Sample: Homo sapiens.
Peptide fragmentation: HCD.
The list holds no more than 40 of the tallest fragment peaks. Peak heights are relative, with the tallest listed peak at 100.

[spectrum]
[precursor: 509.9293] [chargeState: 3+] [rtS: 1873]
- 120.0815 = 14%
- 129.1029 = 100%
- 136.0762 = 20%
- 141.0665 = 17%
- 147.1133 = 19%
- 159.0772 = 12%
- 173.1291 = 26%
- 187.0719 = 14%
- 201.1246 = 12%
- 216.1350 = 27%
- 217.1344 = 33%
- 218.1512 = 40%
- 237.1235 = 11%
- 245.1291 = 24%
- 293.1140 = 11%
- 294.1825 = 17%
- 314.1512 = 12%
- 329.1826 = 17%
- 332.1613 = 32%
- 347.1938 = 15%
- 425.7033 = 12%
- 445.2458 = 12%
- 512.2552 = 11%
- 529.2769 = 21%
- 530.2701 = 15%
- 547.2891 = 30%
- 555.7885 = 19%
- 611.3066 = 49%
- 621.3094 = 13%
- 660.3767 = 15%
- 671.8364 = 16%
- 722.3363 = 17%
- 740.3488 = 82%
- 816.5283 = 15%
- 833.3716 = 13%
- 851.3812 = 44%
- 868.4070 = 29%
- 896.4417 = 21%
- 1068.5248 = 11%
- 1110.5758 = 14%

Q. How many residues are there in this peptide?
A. Residue count: 13.

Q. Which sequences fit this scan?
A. SKPFSLQETYEAK
Estimated confidence: firm

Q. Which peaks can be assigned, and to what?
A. 120.0815 -> immonium F, 129.1029 -> y1-H2O+, 136.0762 -> immonium Y, 147.1133 -> y1+, 201.1246 -> y2-NH3+, 216.1350 -> b2+, 217.1344 -> PF-CO internal, 218.1512 -> y2+, 245.1291 -> PF internal, 293.1140 -> YE internal, 314.1512 -> PFS-H2O internal, 329.1826 -> y3-H2O+, 332.1613 -> PFS internal, 347.1938 -> y3+, 425.7033 -> y7-H2O++, 445.2458 -> PFSL internal, 529.2769 -> b5-H2O+, 547.2891 -> b5+, 611.3066 -> y5+, 660.3767 -> b6+, 722.3363 -> y6-H2O+, 740.3488 -> y6+, 851.3812 -> y7-NH3+, 868.4070 -> y7+, 1068.5248 -> y9+

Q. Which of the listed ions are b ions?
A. b2, b5 and b6.

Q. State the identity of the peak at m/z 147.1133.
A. The ion y1+ accounts for m/z 147.1133: the last residue (K), charge 1+.

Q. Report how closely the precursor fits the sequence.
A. m/z calculated: 509.9278. Resulting error: +2.9 ppm.

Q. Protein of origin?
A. Septin-6 (SEPTIN6, Q14141), residues 315 to 327 (not unique: other genes encoding it, 1).